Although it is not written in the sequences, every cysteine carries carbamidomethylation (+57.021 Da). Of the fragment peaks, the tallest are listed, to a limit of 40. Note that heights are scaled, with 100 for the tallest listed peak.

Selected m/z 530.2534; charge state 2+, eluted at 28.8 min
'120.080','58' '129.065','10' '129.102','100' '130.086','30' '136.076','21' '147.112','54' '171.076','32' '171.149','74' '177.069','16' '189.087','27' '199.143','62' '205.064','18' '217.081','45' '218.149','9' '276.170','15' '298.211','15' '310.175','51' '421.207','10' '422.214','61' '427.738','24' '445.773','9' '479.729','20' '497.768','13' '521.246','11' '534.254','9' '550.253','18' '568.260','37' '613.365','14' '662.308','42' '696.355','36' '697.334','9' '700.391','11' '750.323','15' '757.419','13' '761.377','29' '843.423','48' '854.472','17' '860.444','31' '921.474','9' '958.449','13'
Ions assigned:
147.112 y1
310.175 y2
568.260 y4
696.355 y5
843.423 y6
422.214 y6++
958.449 y7
479.729 y7++
217.081 b2
750.323 b6
129.102 y1-H2O
130.086 y1-NH3
421.207 y3-H2O
550.253 y4-H2O
189.087 a2
521.246 prec-H2O++
276.170 int FK
534.254 int FKEE
120.080 Imm-F
136.076 Imm-Y
Assignment: TDFKEEYK
Confidence in the match: confident
Modifications: none | Calculated monoisotopic mass: 1058.4920 Da | Measured neutral mass: 1058.492 Da | Stretches of unproven order: none
Another precursor seems to contribute: M[+15.9949]GPGSGPGALAK/2 at m/z 529.77, with b2 205.064, y2 218.149, y7 613.365, y8 700.391, y9 757.419, y10 854.472

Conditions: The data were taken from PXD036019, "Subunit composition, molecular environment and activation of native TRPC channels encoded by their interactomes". Species listed for the study: Mus musculus and Rattus norvegicus. The peptides result from digestion with trypsin.